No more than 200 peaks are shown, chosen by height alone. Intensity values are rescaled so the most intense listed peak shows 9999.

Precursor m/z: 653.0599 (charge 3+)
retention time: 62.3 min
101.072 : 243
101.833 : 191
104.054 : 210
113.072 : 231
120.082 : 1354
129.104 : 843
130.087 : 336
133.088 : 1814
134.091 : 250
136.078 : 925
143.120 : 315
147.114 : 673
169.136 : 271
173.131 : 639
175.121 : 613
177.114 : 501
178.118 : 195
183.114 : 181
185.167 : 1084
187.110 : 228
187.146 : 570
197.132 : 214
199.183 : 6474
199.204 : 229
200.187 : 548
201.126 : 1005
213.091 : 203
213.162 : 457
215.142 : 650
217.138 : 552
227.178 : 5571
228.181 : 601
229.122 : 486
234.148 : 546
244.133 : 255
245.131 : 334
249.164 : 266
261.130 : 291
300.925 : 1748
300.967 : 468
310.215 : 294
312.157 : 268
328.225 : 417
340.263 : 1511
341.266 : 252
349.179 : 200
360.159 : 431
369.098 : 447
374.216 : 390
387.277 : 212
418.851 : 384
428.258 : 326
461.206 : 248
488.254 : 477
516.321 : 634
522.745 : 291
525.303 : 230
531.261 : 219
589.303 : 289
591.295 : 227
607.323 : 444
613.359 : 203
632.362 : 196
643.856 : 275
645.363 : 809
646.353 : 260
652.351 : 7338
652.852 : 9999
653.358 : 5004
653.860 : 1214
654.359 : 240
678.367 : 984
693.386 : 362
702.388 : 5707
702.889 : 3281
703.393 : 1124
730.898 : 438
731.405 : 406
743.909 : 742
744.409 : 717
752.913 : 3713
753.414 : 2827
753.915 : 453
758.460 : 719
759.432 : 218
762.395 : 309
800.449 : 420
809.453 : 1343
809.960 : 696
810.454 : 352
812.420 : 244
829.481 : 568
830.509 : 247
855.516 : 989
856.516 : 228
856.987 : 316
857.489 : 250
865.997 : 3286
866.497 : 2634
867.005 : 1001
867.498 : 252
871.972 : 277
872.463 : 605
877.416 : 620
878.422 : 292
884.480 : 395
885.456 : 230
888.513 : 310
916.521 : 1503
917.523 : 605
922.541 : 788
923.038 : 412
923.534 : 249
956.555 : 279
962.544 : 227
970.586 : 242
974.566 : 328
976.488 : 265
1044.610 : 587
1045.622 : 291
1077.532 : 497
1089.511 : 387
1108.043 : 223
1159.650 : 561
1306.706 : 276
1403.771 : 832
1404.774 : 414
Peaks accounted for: y1 = 175.121; y3 = 387.277; y4 = 516.321; y5 = 645.363; y7 = 829.481; y8 = 916.521; y9 = 1044.610; y10 = 1159.650; y11 = 1306.706; y12 = 1403.771; y12^2 = 702.388; y13^2 = 752.913; y14^2 = 809.453; y15^2 = 865.997; y16^2 = 922.541; b2 = 227.178; b3 = 340.263; y12-18^2 = 693.386; y13-18^2 = 743.909; y14-18^2 = 800.449; y15-18^2 = 856.987; a2 = 199.183; int. IV-28 = 185.167; int. IT-28 = 187.146; int. IT-18 = 197.132; int. IV = 213.162; int. IT = 215.142; int. PF-28 = 217.138; int. DK = 244.133; int. PF = 245.131; int. LIT-18 = 310.215; int. LIT = 328.225; int. PFD = 360.159; int. TPFD = 461.206; int. PFDK = 488.254; Imm-F = 120.082; a2 13C = 200.187; b2 13C = 228.181; b3 13C = 341.266; y12^2 13C = 702.889; y12^2 13C2 = 703.393; y13-18^2 13C = 744.409; y13^2 13C = 753.414; y13^2 13C2 = 753.915; y14^2 13C = 809.960; y14^2 13C2 = 810.454; y15-18^2 13C = 857.489; y15^2 13C = 866.497; y15^2 13C2 = 867.005; y8 13C = 917.523; y16^2 13C = 923.038; y16^2 13C2 = 923.534; y9 13C = 1045.622; y12 13C = 1404.774
Sequence: ILLITPFDKSALEEIVR (high, 99%)
Mods: none | Formula: C91H153N21O26 | Calculated mass: 1956.1296 Da | Share of listed intensity explained: 54% | Bond coverage: 14 of 16 | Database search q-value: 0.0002 | Order not shown by the fragments: A11-L12, I15-V16

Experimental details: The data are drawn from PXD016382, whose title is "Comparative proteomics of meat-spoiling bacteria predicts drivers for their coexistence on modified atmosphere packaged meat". Sample details: material: bacterial cells; medium: meat simulation medium; time: exponential growth phase. Peptides were produced with trypsin as the protease. Fragmentation by HCD; spectra measured on Q Exactive HF-X.